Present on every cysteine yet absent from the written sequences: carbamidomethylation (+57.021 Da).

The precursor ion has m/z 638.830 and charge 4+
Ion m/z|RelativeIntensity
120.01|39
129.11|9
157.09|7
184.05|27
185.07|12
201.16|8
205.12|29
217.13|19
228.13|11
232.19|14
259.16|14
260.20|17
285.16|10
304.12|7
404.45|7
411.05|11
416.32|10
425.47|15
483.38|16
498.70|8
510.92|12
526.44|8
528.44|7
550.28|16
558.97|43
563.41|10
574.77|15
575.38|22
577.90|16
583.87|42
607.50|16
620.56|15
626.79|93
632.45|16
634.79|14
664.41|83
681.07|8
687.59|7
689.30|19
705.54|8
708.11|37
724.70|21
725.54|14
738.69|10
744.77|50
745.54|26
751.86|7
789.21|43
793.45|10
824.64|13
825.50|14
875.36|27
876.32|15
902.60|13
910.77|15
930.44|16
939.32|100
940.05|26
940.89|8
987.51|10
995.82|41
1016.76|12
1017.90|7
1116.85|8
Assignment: FGVQMIGATAEAIDKAEDRNLFR
Chance of being right: 99%
Modifications: none
Elemental formula: C111H178N32O35S
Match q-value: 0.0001
Source protein: Carbamoyl phosphate synthase large chain (carB, A0AAX3WIG1)
Protein's organism: Methylorubrum extorquens
Annotated peaks: y5+ (705.54), y8++ (510.92), y9++ (574.77), y10++ (632.45), y11++ (689.30), y12++ (724.70), y12+++ (483.38), y13++ (789.21), y13+++ (526.44), y14++ (824.64), y14+++ (550.28), y15++ (875.36), y15+++ (583.87), y16++ (910.77), y16+++ (607.50), y17++ (939.32), y17+++ (626.79), y18++ (995.82), y18+++ (664.41), y19+++ (708.11), b2+ (205.12), b3+ (304.12), b5+ (563.41), y1-H2O+ (157.09), y5-H2O+ (687.59), b16-H2O++ or b22+++ (793.45), imm. F (120.01)

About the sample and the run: The sample derives from Methylorubrum extorquens PA1. Sample details: strain: PA1; material: bacterial cells. The protease used was trypsin. The fragmentation method was HCD, and the measurements were made on Orbitrap Fusion. Fragment masses are of low resolution, good to about 0.5 m/z.